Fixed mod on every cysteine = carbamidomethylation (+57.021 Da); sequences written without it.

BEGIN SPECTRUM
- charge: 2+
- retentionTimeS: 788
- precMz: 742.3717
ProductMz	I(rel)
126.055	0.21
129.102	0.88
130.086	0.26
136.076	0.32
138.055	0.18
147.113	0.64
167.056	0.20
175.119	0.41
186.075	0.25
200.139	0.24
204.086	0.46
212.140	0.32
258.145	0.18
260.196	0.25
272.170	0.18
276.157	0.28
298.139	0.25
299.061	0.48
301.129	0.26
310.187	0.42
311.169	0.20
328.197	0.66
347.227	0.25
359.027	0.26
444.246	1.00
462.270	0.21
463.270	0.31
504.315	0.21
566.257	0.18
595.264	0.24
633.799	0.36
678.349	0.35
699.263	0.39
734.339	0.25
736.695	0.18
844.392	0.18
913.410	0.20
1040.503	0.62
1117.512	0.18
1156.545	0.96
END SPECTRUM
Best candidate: KAQPSQAAEEPAEK 90%
Intensity explained: 51%; Protein: Proteasome subunit alpha type-1 (Psma1, Q9R1P4); Protein positions: 243-256; Taxon: Mus musculus; Measured neutral mass: 1482.729 Da; Stretches of unproven order: K1-A2, P4-Q6, A7-E10, P11-A12
Ion assignments: 129.102 y1-18, 130.086 y1-17, 147.113 y1, 200.139 b2, 258.145 y2-18, 276.157 y2, 298.139 int. EPA, 310.187 b3-18, 311.169 b3-17, 328.197 b3, 444.246 y4, 633.799 y12-18(2+), 844.392 y8, 1040.503 b10, 1156.545 y11

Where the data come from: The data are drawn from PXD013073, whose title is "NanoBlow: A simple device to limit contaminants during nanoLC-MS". The sample was sourced from Mus musculus. Sample details: material: brain tryptic digest; dose: 100 ng peptide injected. Digest: trypsin. Data were collected with HCD fragmentation on Q Exactive.